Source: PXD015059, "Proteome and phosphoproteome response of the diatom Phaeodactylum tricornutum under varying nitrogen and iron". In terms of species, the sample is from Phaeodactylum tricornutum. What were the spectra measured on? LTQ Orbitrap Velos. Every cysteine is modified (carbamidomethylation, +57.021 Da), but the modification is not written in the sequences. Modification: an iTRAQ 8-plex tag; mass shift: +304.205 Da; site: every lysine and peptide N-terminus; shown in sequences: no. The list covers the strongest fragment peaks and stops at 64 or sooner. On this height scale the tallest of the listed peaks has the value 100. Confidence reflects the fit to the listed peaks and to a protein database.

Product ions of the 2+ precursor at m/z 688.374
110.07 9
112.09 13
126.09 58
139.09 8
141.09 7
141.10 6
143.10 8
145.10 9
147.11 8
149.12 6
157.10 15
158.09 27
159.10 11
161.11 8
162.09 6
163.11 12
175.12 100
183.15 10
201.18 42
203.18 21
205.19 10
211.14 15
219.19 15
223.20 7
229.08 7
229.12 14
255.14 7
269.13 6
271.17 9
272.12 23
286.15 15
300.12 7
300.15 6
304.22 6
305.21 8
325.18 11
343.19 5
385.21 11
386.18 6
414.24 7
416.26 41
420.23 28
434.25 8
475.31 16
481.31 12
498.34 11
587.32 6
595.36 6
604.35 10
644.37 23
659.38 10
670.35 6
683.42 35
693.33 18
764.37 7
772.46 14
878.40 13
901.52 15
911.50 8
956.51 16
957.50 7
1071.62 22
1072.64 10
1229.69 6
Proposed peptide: DAINCLP(ox)PR
Confidence in the match: moderate
Not ruled out: DAINCLPP(ox)R (very low)
Measured neutral mass: 1374.733 Da
Peaks accounted for for the leading candidate: immonium R-NH3 (112.09) | y1-NH3 (158.09) | y1 (175.12) | y2-NH3 (255.14) | intact tag (305.21) | y3 (385.21) | b1 (420.23) | b3 (604.35) | b5 (878.40) | y8 (956.51)